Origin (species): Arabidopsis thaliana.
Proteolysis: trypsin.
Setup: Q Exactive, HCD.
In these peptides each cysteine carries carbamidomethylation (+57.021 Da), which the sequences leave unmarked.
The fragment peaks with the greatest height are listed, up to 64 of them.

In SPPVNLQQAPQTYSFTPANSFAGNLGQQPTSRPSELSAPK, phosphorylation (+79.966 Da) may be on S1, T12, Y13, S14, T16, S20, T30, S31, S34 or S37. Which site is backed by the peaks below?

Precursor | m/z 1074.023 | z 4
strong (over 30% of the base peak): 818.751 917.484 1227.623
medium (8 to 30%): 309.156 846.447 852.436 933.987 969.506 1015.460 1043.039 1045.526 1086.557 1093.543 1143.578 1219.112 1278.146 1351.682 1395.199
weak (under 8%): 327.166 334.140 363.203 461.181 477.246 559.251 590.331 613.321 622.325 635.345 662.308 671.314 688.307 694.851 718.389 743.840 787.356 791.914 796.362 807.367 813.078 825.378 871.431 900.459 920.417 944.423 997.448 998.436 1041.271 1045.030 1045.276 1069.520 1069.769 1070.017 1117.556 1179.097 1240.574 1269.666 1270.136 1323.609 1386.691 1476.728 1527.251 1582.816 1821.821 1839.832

Judged by b6 at 688.307, b9 at 1015.460 and y31+++ at 1093.543, the fit is to S1 and not to T12. The modification must be on S1, not on Y13, to fit b6 at 688.307, b9 at 1015.460 and y31+++ at 1093.543. The observation of b9 at 1015.460, y31+++ at 1093.543 and y27++ at 1395.199 is consistent with S1 and inconsistent with S14. site: S1 | peptide: S[Phospho]PPVNLQQAPQTYSFTPANSFAGNLGQQPTSRPSELSAPK.

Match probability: 0.95
Not ruled out: PS[Phospho]PVNLQQAPQTYSFTPANSFAGNLGQQPTSRPSELSAPK: 0.05
Labelled peaks under the best match:
| m/z | ion |
|---|---|
| 309.16 | internal PQT-H2O |
| 327.17 | internal PQT |
| 363.20 | b4-H3PO4 |
| 461.18 | b4 |
| 477.25 | b5-H3PO4 |
| 590.33 | b6-H3PO4 |
| 635.35 | y12++ |
| 688.31 | b6 |
| 718.39 | b7-H3PO4 |
| 791.91 | y15++ |
| 818.75 | y24+++ |
| 846.45 | b8-H3PO4 |
| 852.44 | y25+++ |
| 917.48 | b9-H3PO4 |
| 933.99 | y18++ |
| 944.42 | b8 |
| 969.51 | y19++ |
| 997.45 | b9-H2O |
| 998.44 | b9-NH3 |
| 1015.46 | b9 |
| 1043.04 | y20++ |
| 1069.52 | p-H2O++++ |
| 1069.77 | p-NH3++++ |
| 1070.02 | p-NH3++++ isotope |
| 1086.56 | y21++ |
| 1093.54 | y31+++ |
| 1143.58 | y22++ |
| 1179.10 | y23++ |
| 1219.11 | y24-NH3++ |
| 1227.62 | y24++ |
| 1240.57 | b11 |
| 1278.15 | y25++ |
| 1323.61 | b12-H2O |
| 1351.68 | y26++ |
| 1386.69 | y27-NH3++ |
| 1395.20 | y27++ |
| 1476.73 | y28++ |
| 1527.25 | y29++ |
| 1582.82 | y15 |
| 1821.82 | b16-H2O |
| 1839.83 | b16 |